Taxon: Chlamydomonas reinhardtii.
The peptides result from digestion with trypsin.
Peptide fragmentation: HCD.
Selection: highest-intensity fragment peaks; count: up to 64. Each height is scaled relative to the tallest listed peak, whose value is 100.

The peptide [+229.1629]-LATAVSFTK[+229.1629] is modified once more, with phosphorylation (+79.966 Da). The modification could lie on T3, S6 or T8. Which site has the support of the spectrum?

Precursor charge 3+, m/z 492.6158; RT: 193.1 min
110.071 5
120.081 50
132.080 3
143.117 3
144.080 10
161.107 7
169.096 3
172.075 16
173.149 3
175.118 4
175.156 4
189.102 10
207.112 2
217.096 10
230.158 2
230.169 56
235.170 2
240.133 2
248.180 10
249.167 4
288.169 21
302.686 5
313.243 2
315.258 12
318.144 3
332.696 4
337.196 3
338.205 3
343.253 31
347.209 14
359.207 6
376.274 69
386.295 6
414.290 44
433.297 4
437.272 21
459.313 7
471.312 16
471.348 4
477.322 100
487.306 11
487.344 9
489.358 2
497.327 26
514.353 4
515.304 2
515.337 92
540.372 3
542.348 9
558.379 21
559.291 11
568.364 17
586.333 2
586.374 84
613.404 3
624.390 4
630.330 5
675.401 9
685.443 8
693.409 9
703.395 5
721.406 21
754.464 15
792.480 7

Looking at y2 at 477.322 and y3 at 624.390, the match is with S6, not with T8. b3 at 515.337, b4 at 586.374 and b5 at 685.443 can be matched with the modification on S6, but not with it on T3. S6 is the modified position, so the peptide reads [+229.1629]-LATAVS[+79.9663]FTK[+229.1629].

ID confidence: 0.99
Peak labels:
* 376.274 = y1
* 477.322 = y2
* 624.390 = y3
* 343.253 = b1
* 414.290 = b2
* 515.337 = b3
* 586.374 = b4
* 685.443 = b5
* 459.313 = y2-H2O
* 230.158 = y2-H2O(2+)
* 693.409 = y4-H3PO4
* 347.209 = y4-H3PO4(2+)
* 792.480 = y5-H3PO4
* 497.327 = b3-H2O
* 568.364 = b4-H2O
* 754.464 = b6-H3PO4
* 315.258 = a1
* 386.295 = a2
* 487.344 = a3
* 558.379 = a4
* 120.081 = imm. F
* 230.169 = tag ion